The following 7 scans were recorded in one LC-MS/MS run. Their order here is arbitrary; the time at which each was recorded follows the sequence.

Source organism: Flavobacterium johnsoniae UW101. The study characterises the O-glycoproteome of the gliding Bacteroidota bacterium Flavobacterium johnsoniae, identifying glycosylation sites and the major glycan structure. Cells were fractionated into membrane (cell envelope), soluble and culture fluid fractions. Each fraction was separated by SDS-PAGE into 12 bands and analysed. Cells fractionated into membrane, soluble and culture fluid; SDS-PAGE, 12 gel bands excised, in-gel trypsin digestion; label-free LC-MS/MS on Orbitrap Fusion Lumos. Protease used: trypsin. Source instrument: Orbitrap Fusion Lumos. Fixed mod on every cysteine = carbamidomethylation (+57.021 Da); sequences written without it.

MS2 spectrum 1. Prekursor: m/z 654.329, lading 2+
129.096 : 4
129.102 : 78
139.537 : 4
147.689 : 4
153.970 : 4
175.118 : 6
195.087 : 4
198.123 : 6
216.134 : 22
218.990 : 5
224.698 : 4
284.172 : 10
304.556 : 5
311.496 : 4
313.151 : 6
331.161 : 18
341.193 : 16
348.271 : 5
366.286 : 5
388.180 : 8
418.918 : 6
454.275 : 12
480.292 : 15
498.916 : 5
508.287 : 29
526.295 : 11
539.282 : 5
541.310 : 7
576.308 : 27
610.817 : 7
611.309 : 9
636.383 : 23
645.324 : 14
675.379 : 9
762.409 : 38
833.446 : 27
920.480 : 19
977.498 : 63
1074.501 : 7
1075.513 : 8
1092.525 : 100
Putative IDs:
  SKN[Deamidated]GSASVSSVQR: confident
Interpreted peaks:
- y1, 175.118
- b2-H2O, 198.123
- b2, 216.134
- b3-H2O, 313.151
- b3, 331.161
- b4, 388.180
- y5, 576.308
- y12^2, 610.817
- p-H2O^2, 645.324
- y6, 675.379
- y7, 762.409
- y8, 833.446
- y9, 920.480
- y10, 977.498
- y11, 1092.525
RT: 19.0 min

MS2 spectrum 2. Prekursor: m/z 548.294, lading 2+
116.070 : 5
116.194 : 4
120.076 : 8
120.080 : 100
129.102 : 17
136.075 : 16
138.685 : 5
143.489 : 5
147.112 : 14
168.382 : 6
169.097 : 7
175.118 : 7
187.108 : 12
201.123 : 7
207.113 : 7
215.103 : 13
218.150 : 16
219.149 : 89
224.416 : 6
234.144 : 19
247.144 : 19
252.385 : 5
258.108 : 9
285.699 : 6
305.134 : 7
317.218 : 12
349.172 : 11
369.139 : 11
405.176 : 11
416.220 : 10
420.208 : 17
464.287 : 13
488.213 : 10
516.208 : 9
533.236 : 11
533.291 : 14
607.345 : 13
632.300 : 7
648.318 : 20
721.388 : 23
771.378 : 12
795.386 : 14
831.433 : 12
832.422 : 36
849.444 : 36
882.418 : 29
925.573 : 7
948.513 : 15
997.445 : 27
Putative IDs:
  FVQNE[Methyl]FVAK: probable
Interpreted peaks:
- imm(F), 120.080
- y1-H2O, 129.102
- y1, 147.112
- y2-NH3, 201.123
- y2, 218.150
- a2, 219.149
- b2, 247.144
- internal-NE[Methyl], 258.108
- y3, 317.218
- internal-NE[Methyl]F, 405.176
- y7-H2O^2, 416.220
- y4, 464.287
- internal-QNE[Methyl]F, 533.236
- y5, 607.345
- b5, 632.300
- y6, 721.388
- y7-H2O, 831.433
- y7-NH3, 832.422
- y7, 849.444
- y8, 948.513
RT: 32.9 min

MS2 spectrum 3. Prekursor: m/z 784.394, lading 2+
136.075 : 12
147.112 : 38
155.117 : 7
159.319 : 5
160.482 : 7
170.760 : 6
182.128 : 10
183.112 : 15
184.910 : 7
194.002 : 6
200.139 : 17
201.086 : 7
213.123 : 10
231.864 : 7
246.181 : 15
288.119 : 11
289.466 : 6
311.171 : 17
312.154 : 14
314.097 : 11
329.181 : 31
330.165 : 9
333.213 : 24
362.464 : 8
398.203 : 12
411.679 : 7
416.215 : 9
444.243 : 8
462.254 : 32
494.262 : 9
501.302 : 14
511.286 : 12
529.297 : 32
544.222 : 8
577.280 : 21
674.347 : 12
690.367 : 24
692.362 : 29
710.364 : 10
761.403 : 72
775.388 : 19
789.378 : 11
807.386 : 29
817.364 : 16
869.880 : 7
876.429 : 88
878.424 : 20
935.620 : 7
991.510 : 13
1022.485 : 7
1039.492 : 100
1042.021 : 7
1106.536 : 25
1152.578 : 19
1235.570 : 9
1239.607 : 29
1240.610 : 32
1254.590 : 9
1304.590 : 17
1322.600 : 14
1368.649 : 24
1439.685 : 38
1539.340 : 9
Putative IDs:
  KAESLYN[Deamidated]ALDESVK: confident
Interpreted peaks:
- imm(Y), 136.075
- y1, 147.112
- b2-H2O, 182.128
- b2-NH3, 183.112
- b2, 200.139
- internal-AE, 201.086
- y2, 246.181
- internal-AES, 288.119
- b3-H2O, 311.171
- b3-NH3, 312.154
- b3, 329.181
- internal-ESL, 330.165
- y3, 333.213
- b4-H2O, 398.203
- b4, 416.215
- y4-H2O, 444.243
- y4, 462.254
- a5, 501.302
- b5-H2O, 511.286
- b5, 529.297
- y5, 577.280
- b6-H2O, 674.347
- y6, 690.367
- b6, 692.362
- y7, 761.403
- p-H2O^2, 775.388
- b7-H2O, 789.378
- b7, 807.386
- y8, 876.429
- b8, 878.424
- b9, 991.510
- y9, 1039.492
- b10, 1106.536
- y10, 1152.578
- b11, 1235.570
- y11, 1239.607
- y11 isotope, 1240.610
- b12-H2O, 1304.590
- b12, 1322.600
- y12, 1368.649
- y13, 1439.685
RT: 31.2 min

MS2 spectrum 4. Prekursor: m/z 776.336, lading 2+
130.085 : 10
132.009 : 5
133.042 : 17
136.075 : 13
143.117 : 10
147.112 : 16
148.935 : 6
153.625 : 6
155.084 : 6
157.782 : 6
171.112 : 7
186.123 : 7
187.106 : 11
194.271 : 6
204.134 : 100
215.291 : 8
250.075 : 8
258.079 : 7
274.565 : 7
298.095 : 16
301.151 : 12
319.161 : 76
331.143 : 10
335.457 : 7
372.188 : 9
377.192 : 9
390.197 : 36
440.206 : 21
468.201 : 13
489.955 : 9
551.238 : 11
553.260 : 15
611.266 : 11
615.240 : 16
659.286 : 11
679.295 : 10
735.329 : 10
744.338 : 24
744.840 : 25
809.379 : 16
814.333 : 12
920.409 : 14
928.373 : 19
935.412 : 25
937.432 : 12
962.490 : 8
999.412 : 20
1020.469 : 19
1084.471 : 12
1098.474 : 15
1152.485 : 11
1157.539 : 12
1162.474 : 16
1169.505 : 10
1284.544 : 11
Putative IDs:
  GICHM[Oxidation]QANAYAN[Deamidated]GK: confident
Interpreted peaks:
- y1-NH3, 130.085
- imm(C(cam)), 133.042
- imm(Y), 136.075
- a2, 143.117
- y1, 147.112
- b2, 171.112
- y2-H2O, 186.123
- y2-NH3, 187.106
- y2, 204.134
- internal-CH, 298.095
- y3-H2O, 301.151
- y3, 319.161
- b3, 331.143
- y4-H2O, 372.188
- y4, 390.197
- a4, 440.206
- b4, 468.201
- b5-CH4SO, 551.238
- y5, 553.260
- y11^2, 611.266
- b5, 615.240
- b6-CH4SO, 679.295
- p-CH4SO^2, 744.338
- p-CH4SO^2 isotope, 744.840
- y8, 809.379
- b7, 814.333
- y9-NH3, 920.409
- b8, 928.373
- b9-CH4SO, 935.412
- y9, 937.432
- b9, 999.412
- y10-CH4SO, 1020.469
- y10, 1084.471
- b10-CH4SO, 1098.474
- b10, 1162.474
- b11-CH4SO, 1169.505
- b12-CH4SO, 1284.544
RT: 20.6 min

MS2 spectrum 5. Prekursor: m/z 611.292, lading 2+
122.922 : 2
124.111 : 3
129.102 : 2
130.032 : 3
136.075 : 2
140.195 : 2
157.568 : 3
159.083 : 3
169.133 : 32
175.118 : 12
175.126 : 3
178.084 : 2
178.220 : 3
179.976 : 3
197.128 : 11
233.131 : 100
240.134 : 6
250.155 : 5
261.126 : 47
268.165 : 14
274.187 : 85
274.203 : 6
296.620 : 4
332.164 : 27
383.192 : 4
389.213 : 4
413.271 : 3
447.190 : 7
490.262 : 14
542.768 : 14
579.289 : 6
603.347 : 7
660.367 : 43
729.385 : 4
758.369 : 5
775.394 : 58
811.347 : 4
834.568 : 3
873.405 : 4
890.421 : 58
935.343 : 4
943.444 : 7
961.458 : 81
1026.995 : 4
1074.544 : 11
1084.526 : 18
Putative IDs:
  M[Oxidation]LADN[Deamidated]GITDVR: confident
Interpreted peaks:
- y1, 175.118
- b2-CH4SO, 197.128
- a2, 233.131
- b2, 261.126
- b3-CH4SO, 268.165
- y2, 274.187
- b3, 332.164
- b4-CH4SO, 383.192
- y3, 389.213
- b4, 447.190
- y4, 490.262
- p-CH4SO^2, 579.289
- y5, 603.347
- y6, 660.367
- y7-NH3, 758.369
- y7, 775.394
- y8, 890.421
- y9-H2O, 943.444
- y9, 961.458
- y10, 1074.544
RT: 31.3 min

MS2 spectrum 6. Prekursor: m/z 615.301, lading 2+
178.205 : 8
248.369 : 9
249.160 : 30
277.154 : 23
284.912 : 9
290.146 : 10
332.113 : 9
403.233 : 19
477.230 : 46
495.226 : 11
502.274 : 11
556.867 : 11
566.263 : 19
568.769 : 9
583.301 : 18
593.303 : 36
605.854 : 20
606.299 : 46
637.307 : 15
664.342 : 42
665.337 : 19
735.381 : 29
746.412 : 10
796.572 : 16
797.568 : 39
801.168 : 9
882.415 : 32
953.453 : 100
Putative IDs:
  YLAM[Oxidation]AAW[Trp->Kynurenin]LDR: probable
Interpreted peaks:
- a2, 249.160
- b2, 277.154
- y2, 290.146
- y3, 403.233
- y8^2, 477.230
- b4, 495.226
- b5, 566.263
- p-CH4SO^2, 583.301
- y4, 593.303
- p-H2O^2, 606.299
- b6, 637.307
- y5, 664.342
- y6, 735.381
- y7, 882.415
- y8, 953.453
RT: 36.0 min

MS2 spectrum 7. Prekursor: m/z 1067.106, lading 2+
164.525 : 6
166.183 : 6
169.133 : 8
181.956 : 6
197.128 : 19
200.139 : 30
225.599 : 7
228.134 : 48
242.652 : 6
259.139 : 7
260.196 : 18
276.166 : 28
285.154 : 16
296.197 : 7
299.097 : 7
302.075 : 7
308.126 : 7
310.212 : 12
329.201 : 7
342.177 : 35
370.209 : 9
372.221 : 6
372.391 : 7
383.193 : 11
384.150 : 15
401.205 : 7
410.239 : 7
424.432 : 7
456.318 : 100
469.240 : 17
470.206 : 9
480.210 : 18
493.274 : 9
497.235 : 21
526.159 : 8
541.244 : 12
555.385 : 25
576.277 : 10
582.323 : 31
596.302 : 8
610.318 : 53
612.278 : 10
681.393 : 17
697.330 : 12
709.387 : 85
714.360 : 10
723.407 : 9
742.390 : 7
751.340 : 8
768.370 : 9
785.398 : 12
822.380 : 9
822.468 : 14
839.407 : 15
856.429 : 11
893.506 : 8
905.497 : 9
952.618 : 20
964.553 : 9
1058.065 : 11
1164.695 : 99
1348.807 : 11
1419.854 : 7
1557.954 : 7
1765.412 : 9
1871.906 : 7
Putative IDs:
  NINLGMAAALPN[Deamidated]GNLIVPVIK: confident
Interpreted peaks:
- internal-VP-CO, 169.133
- internal-VP, 197.128
- a2, 200.139
- b2, 228.134
- y2, 260.196
- internal-NLG, 285.154
- internal-VPV, 296.197
- internal-IVP, 310.212
- b3, 342.177
- internal-LPN[Deamidated]G, 383.193
- internal-PN[Deamidated]GN, 384.150
- y4, 456.318
- internal-PN[Deamidated]GNL, 497.235
- y5, 555.385
- internal-PN[Deamidated]GNLI, 610.318
- b7-NH3, 697.330
- b7, 714.360
- b8-NH3, 768.370
- b8, 785.398
- b9-NH3, 839.407
- b9, 856.429
- y9, 952.618
- y11, 1164.695
- y13, 1348.807
- y14, 1419.854
RT: 55.2 min